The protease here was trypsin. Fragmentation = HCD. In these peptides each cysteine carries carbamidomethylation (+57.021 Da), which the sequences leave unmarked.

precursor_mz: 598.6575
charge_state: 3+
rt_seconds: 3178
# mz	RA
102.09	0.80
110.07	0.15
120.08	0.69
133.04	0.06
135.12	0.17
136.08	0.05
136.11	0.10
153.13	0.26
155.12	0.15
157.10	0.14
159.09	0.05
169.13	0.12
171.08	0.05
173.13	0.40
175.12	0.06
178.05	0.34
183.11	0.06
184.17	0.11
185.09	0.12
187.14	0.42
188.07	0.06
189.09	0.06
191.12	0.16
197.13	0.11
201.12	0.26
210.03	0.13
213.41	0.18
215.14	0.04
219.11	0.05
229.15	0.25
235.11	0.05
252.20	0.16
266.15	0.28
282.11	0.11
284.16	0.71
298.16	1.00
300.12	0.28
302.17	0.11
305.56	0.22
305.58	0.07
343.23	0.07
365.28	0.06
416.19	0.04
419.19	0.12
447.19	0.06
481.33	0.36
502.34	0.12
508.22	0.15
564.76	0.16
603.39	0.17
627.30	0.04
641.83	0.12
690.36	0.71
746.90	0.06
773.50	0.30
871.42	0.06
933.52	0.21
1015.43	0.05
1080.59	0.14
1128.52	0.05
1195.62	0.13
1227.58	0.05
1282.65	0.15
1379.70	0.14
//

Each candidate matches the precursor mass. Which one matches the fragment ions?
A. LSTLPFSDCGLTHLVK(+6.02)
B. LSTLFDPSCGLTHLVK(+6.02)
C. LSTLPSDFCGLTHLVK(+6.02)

C. b and y ions matched: 14 for A, 12 for B and 16 for C.

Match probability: 0.99
Ions assigned:
153.13	y1
252.20	y2
365.28	y3
502.34	y4
603.39	y5
773.50	y7
933.52	y8
1080.59	y9
1195.62	y10
1282.65	y11
641.83	y11²⁺
1379.70	y12
690.36	y12²⁺
746.90	y13²⁺
201.12	b2
302.17	b3
135.12	y1-H2O
136.11	y1-NH3
183.11	b2-H2O
284.16	b3-H2O
173.13	a2
157.10	int(PS-CO)
171.08	int(ST-H2O)
185.09	int(PS)
187.14	int(TL-CO)
189.09	int(ST)
197.13	int(TL-H2O)
215.14	int(TL)
282.11	int(PSD-H2O)
300.12	int(PSD)
447.19	int(PSDF)
110.07	H immonium
120.08	F immonium
133.04	C(cam) immonium